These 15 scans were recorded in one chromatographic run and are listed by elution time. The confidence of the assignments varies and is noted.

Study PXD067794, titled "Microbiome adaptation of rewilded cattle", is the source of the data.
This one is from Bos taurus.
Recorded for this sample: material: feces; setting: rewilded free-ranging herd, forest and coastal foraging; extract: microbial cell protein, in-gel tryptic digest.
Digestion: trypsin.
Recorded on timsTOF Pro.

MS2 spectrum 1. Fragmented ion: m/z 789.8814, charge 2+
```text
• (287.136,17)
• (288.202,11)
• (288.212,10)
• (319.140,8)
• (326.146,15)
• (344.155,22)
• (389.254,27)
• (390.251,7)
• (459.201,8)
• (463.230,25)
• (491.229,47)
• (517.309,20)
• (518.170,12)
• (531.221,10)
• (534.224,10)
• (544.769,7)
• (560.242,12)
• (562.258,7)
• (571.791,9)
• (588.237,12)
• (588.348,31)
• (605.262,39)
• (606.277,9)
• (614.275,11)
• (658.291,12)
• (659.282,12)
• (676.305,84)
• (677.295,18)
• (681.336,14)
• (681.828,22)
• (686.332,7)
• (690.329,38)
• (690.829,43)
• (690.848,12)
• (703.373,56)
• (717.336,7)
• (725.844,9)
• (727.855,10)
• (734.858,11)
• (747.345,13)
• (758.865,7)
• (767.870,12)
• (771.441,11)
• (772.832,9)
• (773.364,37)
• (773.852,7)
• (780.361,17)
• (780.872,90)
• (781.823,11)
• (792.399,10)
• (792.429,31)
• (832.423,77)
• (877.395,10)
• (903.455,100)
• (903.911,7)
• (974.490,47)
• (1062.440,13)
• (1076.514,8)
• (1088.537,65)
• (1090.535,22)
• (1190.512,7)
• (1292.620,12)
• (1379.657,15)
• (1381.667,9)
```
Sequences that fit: {"(cam)-AASGFNAAEDAQTLR": "highly likely"}
PTMs: carbamidomethylation on the N-terminus
Cleavages seen: 13 of 14
Taxon: Bos taurus
Peaks accounted for:
- 288.20: y2
- 389.25: y3
- 517.31: y4
- 588.35: y5
- 703.37: y6
- 832.42: y7
- 903.46: y8
- 974.49: y9
- 1088.54: y10
- 544.77: y10 2+
- 1292.62: y12
- 1379.66: y13
- 690.33: y13 2+
- 725.84: y14 2+
- 287.14: b3
- 344.16: b4
- 491.23: b5
- 605.26: b6
- 676.31: b7
- 747.35: b8
- 1062.44: b11
- 1190.51: b12
- 681.34: y13-H2O 2+
- 681.83: y13-NH3 2+
- 717.34: y14-NH3 2+
- 326.15: b4-H2O
- 588.24: b6-NH3
- 658.29: b7-H2O
- 659.28: b7-NH3
- 463.23: a5
- 780.87: precursor-H2O 2+
- 319.14: internal GFN
- 690.83: y13 2+ M+1

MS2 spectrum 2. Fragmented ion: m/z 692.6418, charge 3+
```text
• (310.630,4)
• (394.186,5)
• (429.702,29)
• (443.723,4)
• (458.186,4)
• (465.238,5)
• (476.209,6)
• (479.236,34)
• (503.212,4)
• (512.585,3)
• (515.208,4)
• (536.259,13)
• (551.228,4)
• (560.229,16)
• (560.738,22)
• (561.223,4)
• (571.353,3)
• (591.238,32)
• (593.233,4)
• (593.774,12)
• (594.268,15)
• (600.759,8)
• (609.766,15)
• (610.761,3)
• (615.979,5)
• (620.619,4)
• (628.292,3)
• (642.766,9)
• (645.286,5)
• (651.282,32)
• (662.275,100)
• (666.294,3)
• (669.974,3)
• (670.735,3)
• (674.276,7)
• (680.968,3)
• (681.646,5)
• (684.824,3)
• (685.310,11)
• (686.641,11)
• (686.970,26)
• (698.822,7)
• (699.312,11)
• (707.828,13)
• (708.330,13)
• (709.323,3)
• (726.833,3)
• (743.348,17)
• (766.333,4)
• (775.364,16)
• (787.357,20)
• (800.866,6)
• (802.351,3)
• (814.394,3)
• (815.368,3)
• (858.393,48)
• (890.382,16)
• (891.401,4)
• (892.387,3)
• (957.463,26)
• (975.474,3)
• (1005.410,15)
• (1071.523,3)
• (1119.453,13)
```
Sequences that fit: {"GDRSEELAVNDDLADS(fo)DAR": "highly likely"}
PTMs: formylation on S16
Cleavages seen: 11 of 18
Peaks accounted for:
- 476.21: y4
- 591.24: y5
- 662.28: y6
- 775.36: y7
- 890.38: y8
- 1005.41: y9
- 503.21: y9 2+
- 1119.45: y10
- 560.23: y10 2+
- 609.77: y11 2+
- 645.29: y12 2+
- 766.33: y14 2+
- 674.28: b6
- 787.36: b7
- 394.19: b7 2+
- 858.39: b8
- 429.70: b8 2+
- 957.46: b9
- 479.24: b9 2+
- 1071.52: b10
- 536.26: b10 2+
- 593.77: b11 2+
- 651.28: b12 2+
- 707.83: b13 2+
- 743.35: b14 2+
- 800.87: b15 2+
- 551.23: y10-H2O 2+
- 600.76: y11-H2O 2+
- 642.77: b12-NH3 2+
- 698.82: b13-H2O 2+
- 699.31: b13-NH3 2+
- 686.64: precursor-H2O 3+
- 686.97: precursor-NH3 3+
- 458.19: internal NDDL
- 708.33: b13 2+ M+1

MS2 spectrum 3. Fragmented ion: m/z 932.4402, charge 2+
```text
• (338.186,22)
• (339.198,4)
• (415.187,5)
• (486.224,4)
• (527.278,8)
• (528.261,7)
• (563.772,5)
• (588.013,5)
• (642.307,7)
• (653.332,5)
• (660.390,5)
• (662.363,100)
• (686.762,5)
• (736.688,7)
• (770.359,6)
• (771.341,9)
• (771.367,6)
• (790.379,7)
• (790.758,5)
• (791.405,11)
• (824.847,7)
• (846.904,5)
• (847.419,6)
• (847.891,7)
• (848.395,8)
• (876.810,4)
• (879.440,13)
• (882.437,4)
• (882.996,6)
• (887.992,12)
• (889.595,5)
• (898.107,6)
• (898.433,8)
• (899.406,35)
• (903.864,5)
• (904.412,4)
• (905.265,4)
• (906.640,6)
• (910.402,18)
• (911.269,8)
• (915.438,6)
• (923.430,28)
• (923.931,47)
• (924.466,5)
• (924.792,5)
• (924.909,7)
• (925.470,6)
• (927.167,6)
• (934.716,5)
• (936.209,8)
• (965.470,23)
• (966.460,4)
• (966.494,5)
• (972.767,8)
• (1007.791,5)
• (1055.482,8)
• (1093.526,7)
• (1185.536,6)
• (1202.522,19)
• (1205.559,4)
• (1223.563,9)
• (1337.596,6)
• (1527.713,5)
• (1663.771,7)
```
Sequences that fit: {"AVDQLN(deam)EQSSEPNIYR": "about even", "AVDQ(deam)LNEQSSEPNIYR": "less likely", "AVDQLNEQ(deam)SSEPNIYR": "less likely"}
The doubt is over which residue is modified.
Taxon: Bos taurus
Peaks accounted for, taking the likeliest candidate:
- 338.19: y2
- 662.36: y5
- 791.41: y6
- 965.47: y8
- 1093.53: y9
- 1337.60: y11
- 527.28: b5
- 642.31: b6
- 771.34: b7
- 899.41: b8
- 1202.52: b11
- 1205.56: y10-NH3
- 1055.48: b10-H2O
- 923.43: precursor-H2O 2+
- 923.93: precursor-NH3 2+

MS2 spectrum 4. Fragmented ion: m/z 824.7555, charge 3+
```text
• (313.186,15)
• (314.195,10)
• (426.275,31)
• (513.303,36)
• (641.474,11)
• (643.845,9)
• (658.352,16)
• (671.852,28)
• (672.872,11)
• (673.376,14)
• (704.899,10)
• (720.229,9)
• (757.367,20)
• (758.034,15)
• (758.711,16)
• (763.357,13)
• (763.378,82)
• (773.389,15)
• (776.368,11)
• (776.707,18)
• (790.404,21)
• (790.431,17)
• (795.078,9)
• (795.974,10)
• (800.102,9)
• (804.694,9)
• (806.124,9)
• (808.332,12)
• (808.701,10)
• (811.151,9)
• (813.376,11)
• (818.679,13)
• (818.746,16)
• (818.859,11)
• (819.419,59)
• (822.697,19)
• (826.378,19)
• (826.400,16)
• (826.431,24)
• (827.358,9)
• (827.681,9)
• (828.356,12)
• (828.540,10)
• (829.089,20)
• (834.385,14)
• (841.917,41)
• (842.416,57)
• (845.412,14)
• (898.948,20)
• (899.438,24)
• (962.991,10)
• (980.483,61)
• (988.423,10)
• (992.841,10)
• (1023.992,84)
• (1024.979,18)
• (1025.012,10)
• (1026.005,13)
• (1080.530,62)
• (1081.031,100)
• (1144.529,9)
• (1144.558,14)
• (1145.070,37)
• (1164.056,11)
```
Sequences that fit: {"AIQISYNPDQPSKPNNIE(cam)SATK": "less likely", "AIQISYNPDQPSKPNNIESATK(cam)": "less likely", "AIQISYNPDQPSK(cam)PNNIESATK": "less likely"}
The doubt is over which residue is modified.
Peaks accounted for, taking the likeliest candidate:
- 819.42: y7
- 671.85: y12 2+
- 841.92: y15 2+
- 898.95: y16 2+
- 980.48: y17 2+
- 1023.99: y18 2+
- 1080.53: y19 2+
- 1144.56: y20 2+
- 763.38: y20 3+
- 313.19: b3
- 426.28: b4
- 513.30: b5
- 790.40: b7
- 658.35: b6-H2O
- 773.39: b7-NH3
- 1025.01: b18-H2O 2+
- 818.75: precursor-H2O 3+
- 842.42: y15 2+ M+1
- 1081.03: y19 2+ M+1
- 1145.07: y20 2+ M+1

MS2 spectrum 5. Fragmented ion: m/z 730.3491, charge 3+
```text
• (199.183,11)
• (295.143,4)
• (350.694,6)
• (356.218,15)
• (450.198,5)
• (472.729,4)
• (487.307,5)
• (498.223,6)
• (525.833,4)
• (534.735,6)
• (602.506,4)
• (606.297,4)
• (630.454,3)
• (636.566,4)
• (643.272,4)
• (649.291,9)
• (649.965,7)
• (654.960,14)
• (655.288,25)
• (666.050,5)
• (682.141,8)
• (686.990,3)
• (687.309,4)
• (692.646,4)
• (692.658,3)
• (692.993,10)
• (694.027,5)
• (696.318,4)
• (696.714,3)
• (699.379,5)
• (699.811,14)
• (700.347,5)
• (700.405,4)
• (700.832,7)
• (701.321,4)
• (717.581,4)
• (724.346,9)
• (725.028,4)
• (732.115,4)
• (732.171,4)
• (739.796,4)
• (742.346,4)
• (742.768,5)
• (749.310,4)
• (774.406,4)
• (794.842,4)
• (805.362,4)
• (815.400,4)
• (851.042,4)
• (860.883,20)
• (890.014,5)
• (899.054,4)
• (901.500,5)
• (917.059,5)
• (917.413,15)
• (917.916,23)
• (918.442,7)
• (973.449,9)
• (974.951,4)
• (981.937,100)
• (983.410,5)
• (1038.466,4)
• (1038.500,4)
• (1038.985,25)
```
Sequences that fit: {"LLELD(-h2o)QPPQDDEDPDSPKR": "less likely"}
Peaks accounted for:
- 699.38: y6
- 699.81: y12 2+
- 860.88: y15 2+
- 917.41: y16 2+
- 981.94: y17 2+
- 654.96: y17 3+
- 1038.47: y18 2+
- 692.66: y18 3+
- 356.22: b3
- 774.41: b7-NH3
- 199.18: a2
- 724.35: precursor-H2O 3+
- 917.92: y16 2+ M+1

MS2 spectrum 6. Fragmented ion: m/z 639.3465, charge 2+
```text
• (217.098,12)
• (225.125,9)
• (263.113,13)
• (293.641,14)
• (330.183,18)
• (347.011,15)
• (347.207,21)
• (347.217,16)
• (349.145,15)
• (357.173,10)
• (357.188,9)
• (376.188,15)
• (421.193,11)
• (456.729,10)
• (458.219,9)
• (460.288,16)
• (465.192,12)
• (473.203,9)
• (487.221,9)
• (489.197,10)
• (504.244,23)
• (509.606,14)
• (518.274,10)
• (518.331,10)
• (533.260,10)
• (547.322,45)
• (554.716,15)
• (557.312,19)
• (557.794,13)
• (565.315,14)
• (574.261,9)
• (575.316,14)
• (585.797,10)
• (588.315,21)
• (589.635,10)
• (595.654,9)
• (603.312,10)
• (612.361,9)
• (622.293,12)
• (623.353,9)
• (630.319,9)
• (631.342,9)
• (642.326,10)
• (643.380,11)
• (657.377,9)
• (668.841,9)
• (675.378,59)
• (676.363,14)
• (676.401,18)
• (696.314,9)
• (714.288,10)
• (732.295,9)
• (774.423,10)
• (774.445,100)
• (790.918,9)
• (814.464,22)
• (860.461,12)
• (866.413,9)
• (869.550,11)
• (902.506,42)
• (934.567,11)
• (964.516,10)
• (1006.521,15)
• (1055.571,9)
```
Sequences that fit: {"FN(deam)LQVQSLATR": "highly likely"}
PTMs: deamidation on N2
Cleavages seen: 6 of 10
Taxon: Bos taurus
Peaks accounted for:
- 347.21: y3
- 460.29: y4
- 547.32: y5
- 675.38: y6
- 774.45: y7
- 902.51: y8
- 376.19: b3
- 504.24: b4
- 603.31: b5
- 330.18: y3-NH3
- 657.38: y6-H2O
- 487.22: b4-NH3
- 575.32: a5

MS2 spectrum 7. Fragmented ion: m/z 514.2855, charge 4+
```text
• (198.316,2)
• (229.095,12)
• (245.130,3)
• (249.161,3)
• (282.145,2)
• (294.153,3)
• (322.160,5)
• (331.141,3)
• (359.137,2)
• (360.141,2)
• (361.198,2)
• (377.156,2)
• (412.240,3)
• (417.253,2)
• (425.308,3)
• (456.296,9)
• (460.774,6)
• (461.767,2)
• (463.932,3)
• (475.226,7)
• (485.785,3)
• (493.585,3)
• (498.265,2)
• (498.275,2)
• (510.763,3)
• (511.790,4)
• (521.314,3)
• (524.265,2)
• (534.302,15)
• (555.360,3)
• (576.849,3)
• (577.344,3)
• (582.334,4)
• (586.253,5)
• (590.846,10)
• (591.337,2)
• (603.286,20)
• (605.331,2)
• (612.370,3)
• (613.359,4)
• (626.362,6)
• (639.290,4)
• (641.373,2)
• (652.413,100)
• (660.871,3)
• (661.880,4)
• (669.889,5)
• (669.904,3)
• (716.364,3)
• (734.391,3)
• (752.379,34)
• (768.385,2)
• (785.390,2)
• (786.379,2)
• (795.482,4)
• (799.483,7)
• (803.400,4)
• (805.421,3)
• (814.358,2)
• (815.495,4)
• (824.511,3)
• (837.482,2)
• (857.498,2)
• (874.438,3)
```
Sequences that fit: {"KARPQELPFLASIQNQ(deam)GR": "about even", "KARPQELPFLASIQN(deam)QGR": "less likely"}
The doubt is over which residue is modified.
Taxon: Bos taurus
Peaks accounted for, taking the likeliest candidate:
- 475.23: y4
- 603.29: y5
- 716.36: y6
- 803.40: y7
- 874.44: y8
- 412.24: b7 2+
- 460.77: b8 2+
- 534.30: b9 2+
- 590.85: b10 2+
- 626.36: b11 2+
- 669.89: b12 2+
- 586.25: y5-NH3
- 785.39: y7-H2O
- 786.38: y7-NH3
- 582.33: b10-NH3 2+
- 660.87: b12-H2O 2+

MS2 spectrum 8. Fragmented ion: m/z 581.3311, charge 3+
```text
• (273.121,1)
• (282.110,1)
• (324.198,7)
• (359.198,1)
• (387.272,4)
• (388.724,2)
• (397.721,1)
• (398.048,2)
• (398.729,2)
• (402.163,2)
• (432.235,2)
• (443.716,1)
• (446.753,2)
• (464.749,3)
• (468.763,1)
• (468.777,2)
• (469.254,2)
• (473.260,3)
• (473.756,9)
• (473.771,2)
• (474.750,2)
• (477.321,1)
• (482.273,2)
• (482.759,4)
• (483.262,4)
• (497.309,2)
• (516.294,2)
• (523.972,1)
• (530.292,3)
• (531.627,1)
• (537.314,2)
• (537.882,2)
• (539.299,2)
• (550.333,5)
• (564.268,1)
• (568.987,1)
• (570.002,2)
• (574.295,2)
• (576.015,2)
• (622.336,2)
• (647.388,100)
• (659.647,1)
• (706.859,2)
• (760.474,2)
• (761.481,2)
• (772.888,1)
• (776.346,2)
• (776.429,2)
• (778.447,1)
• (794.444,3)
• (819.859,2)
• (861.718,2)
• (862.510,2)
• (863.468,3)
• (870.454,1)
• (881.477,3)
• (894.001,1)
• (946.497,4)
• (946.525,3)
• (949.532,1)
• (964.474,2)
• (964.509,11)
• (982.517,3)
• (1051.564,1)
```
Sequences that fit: {"IHLISTQ(deam)STIPYVLR": "almost certain"}
PTMs: deamidation on Q7
Cleavages seen: 8 of 14
Taxon: Bos taurus
Peaks accounted for:
- 387.27: y3
- 550.33: y4
- 647.39: y5
- 324.20: y5 2+
- 760.47: y6
- 539.30: y9 2+
- 477.32: b4
- 794.44: b7
- 397.72: b7 2+
- 881.48: b8
- 982.52: b9
- 530.29: y9-H2O 2+
- 776.43: b7-H2O
- 388.72: b7-H2O 2+
- 863.47: b8-H2O
- 432.24: b8-H2O 2+
- 964.51: b9-H2O
- 482.76: b9-H2O 2+
- 483.26: b9-H2O 2+ M+1

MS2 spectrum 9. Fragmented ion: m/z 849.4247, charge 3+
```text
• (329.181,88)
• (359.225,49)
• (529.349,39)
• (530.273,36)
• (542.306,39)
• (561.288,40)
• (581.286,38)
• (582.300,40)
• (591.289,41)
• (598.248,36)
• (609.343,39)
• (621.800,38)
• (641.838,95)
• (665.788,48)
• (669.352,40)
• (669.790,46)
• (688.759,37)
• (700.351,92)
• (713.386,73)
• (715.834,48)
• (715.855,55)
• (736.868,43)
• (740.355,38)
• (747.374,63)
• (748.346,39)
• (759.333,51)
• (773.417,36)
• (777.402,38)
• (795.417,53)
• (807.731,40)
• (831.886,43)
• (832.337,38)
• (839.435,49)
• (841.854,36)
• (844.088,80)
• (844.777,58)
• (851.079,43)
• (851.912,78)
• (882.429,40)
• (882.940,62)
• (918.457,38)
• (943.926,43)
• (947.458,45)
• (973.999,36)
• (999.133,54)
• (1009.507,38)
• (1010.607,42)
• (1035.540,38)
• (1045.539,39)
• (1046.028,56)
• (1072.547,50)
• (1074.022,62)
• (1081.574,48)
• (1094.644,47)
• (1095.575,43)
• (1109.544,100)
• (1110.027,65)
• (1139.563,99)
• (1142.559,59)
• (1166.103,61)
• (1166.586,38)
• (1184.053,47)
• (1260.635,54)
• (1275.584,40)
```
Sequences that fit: {"(cam)-ASLEAAIADAEQRGEM(ox)AVKDAQAK": "less likely"}
Peaks accounted for:
- 582.30: y11 2+
- 974.00: y18 2+
- 1009.51: y19 2+
- 1109.54: y21 2+
- 1166.10: y22 2+
- 329.18: b3
- 713.39: b7
- 715.86: y13-NH3 2+

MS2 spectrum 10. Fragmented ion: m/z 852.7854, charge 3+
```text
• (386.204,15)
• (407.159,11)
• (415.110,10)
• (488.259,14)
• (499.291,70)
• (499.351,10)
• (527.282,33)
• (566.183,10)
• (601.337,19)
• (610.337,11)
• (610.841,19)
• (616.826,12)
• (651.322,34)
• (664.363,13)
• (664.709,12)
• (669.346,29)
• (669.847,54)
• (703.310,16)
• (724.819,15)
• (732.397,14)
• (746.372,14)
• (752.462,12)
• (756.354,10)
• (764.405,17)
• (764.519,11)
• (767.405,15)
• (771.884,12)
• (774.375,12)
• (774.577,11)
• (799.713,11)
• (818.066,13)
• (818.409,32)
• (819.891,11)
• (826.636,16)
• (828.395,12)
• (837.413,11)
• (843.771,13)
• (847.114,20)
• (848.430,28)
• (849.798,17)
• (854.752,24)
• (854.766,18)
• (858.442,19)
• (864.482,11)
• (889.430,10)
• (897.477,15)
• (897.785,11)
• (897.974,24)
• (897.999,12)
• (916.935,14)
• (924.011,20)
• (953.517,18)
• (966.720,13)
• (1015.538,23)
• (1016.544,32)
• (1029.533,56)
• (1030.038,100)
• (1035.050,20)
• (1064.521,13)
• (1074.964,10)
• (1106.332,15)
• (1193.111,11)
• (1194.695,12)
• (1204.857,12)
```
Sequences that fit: {"LSGQLPSPS(fo)KPVPFTEVLYNAQR": "less likely", "LSGQLPS(fo)PSKPVPFTEVLYNAQR": "less likely"}
The doubt is over which residue is modified.
Peaks accounted for, taking the likeliest candidate:
- 488.26: y4
- 651.32: y5
- 764.41: y6
- 669.35: y11 2+
- 767.41: y13 2+
- 1029.53: y18 2+
- 386.20: b4
- 499.29: b5
- 610.34: b12 2+
- 732.40: b14 2+
- 953.52: b18 2+
- 1035.05: b19 2+
- 601.34: b12-H2O 2+
- 847.11: precursor-NH3 3+
- 1030.04: y18 2+ M+1

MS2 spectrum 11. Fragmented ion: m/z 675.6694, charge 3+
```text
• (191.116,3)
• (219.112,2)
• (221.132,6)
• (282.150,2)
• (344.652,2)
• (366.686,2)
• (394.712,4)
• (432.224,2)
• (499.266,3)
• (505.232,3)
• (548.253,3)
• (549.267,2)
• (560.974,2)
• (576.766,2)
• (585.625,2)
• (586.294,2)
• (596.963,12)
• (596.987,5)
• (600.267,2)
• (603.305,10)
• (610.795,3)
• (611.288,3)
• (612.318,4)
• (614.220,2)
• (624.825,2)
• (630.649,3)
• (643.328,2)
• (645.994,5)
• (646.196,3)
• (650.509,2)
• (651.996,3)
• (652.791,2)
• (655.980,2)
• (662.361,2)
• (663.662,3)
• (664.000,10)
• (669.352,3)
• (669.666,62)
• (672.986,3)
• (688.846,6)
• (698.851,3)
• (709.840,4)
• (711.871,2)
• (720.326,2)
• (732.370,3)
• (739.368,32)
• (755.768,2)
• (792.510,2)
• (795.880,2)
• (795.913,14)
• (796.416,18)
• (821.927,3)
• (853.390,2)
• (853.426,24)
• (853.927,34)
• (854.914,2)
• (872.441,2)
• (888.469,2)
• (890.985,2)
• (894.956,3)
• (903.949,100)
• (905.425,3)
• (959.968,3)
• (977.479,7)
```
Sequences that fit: {"AFTDLTRPYS(fo)LFSYSTK": "less likely", "AFTDLTRPYSLFS(fo)YSTK": "less likely", "AFTDLTRPYSLFSYS(fo)TK": "less likely", "AFTDLTRPYSLFSYST(fo)K": "less likely"}
The doubt is over which residue is modified.
Taxon: Bos taurus
Peaks accounted for, taking the likeliest candidate:
- 366.69: y6 2+
- 610.80: y10 2+
- 688.85: y11 2+
- 739.37: y12 2+
- 795.91: y13 2+
- 853.43: y14 2+
- 903.95: y15 2+
- 977.48: y16 2+
- 219.11: b2
- 894.96: y15-H2O 2+
- 191.12: a2
- 669.67: precursor-H2O 3+
- 796.42: y13 2+ M+1
- 853.93: y14 2+ M+1

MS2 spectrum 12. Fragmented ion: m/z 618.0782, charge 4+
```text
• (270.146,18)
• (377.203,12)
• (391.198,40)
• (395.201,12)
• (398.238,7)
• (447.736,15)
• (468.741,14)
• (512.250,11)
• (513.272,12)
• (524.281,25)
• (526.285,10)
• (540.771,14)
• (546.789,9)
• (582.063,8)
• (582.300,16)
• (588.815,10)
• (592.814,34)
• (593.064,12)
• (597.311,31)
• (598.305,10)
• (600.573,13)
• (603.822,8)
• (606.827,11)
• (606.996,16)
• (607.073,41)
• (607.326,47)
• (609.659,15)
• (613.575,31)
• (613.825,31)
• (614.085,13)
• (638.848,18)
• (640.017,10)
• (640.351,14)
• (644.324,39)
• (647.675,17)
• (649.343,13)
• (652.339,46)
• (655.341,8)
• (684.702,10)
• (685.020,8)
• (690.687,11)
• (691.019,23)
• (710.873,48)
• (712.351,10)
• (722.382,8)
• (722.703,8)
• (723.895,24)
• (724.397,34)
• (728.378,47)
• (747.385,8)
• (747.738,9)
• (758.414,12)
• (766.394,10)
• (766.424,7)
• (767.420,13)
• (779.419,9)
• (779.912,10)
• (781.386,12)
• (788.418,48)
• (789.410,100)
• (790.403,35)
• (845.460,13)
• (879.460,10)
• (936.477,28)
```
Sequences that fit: {"(cam)-TKLEDHLEGIINIFHQYSVR": "about even", "TK(cam)LEDHLEGIINIFHQYSVR": "less likely"}
The doubt is over which residue is modified.
Peaks accounted for, taking the likeliest candidate:
- 524.28: y4
- 652.34: y5
- 789.41: y6
- 395.20: y6 2+
- 936.48: y7
- 468.74: y7 2+
- 582.30: y9 2+
- 638.85: y10 2+
- 723.90: y12 2+
- 788.42: y13 2+
- 647.68: y16 3+
- 690.69: y17 3+
- 728.38: y18 3+
- 644.32: b5
- 781.39: b6
- 391.20: b6 2+
- 447.74: b7 2+
- 512.25: b8 2+
- 540.77: b9 2+
- 597.31: b10 2+
- 710.87: b12 2+
- 767.42: b13 2+
- 649.34: b16 3+
- 779.42: y13-H2O 2+
- 779.91: y13-NH3 2+
- 270.15: b2-NH3
- 758.41: b13-H2O 2+
- 613.58: precursor-H2O 4+
- 613.83: precursor-NH3 4+
- 398.24: internal GIIN
- 691.02: y17 3+ M+1
- 724.40: y12 2+ M+1

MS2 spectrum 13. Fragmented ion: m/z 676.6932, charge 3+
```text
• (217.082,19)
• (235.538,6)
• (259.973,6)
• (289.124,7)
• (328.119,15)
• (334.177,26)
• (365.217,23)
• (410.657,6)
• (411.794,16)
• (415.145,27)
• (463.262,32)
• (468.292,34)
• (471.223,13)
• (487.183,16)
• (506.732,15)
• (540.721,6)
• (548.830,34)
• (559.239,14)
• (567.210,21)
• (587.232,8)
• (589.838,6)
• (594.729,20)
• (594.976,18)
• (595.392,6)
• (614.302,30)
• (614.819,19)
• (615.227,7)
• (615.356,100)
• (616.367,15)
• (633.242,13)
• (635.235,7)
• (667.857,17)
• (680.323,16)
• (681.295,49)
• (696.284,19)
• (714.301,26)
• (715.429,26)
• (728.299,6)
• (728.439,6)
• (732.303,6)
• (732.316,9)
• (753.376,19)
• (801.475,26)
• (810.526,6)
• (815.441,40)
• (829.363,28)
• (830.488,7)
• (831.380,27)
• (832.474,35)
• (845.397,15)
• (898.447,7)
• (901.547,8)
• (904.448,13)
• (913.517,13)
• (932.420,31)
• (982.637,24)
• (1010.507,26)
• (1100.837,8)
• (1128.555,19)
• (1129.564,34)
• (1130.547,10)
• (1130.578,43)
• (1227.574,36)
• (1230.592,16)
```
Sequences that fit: {"SESEAEVLSPVVSVFVPPR": "almost certain"}
PTMs: none
Cleavages seen: 9 of 18
Taxon: Bos taurus
Cleavage: one end was not made by the enzyme
Peaks accounted for:
- 468.29: y4
- 615.36: y5
- 801.48: y7
- 548.83: y10 2+
- 217.08: b2
- 633.24: b6
- 732.30: b7
- 845.40: b8
- 932.42: b9
- 1128.56: b11
- 415.15: b4-H2O
- 615.23: b6-H2O
- 714.30: b7-H2O
- 334.18: internal SVF

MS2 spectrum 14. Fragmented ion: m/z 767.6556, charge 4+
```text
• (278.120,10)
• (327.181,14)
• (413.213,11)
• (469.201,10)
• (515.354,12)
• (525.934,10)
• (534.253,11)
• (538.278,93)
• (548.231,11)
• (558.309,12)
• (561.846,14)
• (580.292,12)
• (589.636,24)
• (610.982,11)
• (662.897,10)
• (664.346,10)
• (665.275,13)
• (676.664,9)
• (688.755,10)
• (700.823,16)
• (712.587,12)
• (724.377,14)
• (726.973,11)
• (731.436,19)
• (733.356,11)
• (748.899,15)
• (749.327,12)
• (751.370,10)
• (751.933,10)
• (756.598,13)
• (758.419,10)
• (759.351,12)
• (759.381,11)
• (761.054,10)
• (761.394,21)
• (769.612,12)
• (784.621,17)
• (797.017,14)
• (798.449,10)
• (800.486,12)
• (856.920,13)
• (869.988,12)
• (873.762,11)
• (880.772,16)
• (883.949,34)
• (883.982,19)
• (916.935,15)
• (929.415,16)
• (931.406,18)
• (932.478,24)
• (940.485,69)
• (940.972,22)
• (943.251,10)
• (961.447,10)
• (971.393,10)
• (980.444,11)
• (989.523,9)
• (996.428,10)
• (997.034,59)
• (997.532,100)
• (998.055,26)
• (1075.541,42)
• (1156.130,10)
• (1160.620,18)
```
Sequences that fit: none found

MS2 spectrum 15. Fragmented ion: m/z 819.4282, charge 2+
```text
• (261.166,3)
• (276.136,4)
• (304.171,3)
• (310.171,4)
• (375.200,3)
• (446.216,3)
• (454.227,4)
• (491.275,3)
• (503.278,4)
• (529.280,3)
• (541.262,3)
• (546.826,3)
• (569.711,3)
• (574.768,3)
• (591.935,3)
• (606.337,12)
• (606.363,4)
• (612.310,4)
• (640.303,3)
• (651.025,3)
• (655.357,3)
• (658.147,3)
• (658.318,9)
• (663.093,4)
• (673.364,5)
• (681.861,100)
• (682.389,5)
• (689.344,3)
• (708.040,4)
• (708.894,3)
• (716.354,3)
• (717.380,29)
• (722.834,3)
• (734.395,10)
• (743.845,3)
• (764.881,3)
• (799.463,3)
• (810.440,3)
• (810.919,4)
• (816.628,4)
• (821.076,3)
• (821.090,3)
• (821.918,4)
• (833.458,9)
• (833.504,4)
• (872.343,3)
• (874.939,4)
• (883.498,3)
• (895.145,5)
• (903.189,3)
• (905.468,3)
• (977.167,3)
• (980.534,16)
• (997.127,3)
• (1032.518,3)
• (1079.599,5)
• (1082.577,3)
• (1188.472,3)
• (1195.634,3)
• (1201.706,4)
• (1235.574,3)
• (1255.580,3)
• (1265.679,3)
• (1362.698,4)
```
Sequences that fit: {"GFAPADVFVQW(kyn)LQR": "highly likely"}
PTMs: oxidation to kynurenine on W11
Cleavages seen: 8 of 13
Peaks accounted for:
- 606.34: y4
- 734.40: y5
- 833.46: y6
- 980.53: y7
- 1079.60: y8
- 1265.68: y10
- 1362.70: y11
- 681.86: y11 2+
- 717.38: y12 2+
- 276.14: b3
- 658.32: b7
- 1032.52: b10
- 640.30: b7-H2O
- 810.92: precursor-NH3 2+
- 375.20: internal FVQ